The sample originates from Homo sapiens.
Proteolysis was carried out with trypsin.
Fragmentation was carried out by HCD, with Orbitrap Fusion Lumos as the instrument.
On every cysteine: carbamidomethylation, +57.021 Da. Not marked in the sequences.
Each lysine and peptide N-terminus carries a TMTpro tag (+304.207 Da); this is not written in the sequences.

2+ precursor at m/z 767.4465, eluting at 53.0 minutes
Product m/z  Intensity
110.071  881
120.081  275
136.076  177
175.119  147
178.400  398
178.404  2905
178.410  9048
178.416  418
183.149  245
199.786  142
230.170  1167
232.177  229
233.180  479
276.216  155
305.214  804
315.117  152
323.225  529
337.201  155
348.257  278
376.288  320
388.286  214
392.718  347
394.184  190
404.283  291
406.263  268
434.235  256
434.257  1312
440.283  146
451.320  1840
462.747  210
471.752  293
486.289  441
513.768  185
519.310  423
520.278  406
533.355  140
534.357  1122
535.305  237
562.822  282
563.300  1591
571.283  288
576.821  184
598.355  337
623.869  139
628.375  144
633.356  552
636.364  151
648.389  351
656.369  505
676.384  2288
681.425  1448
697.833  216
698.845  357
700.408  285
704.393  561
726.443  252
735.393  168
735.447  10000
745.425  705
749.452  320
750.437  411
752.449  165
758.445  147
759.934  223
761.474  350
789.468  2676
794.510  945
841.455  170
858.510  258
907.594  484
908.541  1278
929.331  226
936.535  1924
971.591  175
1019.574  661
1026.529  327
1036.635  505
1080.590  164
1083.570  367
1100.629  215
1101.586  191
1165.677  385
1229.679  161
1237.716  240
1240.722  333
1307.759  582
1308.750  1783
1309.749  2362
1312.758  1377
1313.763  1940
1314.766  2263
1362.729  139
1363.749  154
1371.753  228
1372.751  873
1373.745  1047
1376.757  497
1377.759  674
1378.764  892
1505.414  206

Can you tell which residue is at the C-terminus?
K (lysine).

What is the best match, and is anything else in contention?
{"EELLFM(ox)K": "confident, 99%"}

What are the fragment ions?
* 451.320 = y1
* 598.355 = y2
* 745.425 = y3
* 858.510 = y4
* 971.591 = y5
* 1100.629 = y6
* 434.257 = b1
* 563.300 = b2
* 676.384 = b3
* 789.468 = b4
* 936.535 = b5
* 1083.570 = b6
* 534.357 = y2-CH4SO
* 681.425 = y3-CH4SO
* 794.510 = y4-CH4SO
* 907.594 = y5-CH4SO
* 1036.635 = y6-CH4SO
* 1019.574 = b6-CH4SO
* 406.263 = a1
* 535.305 = a2
* 648.389 = a3
* 761.474 = a4
* 908.541 = a5
* 735.447 = p-CH4SO++
* 758.445 = p-H2O++
* 120.081 = immonium F
* 305.214 = cleaved tag

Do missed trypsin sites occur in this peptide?
No site was missed.

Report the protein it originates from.
Keratin, type I cytoskeletal 18 (KRT18, P05783), residues 208 to 214.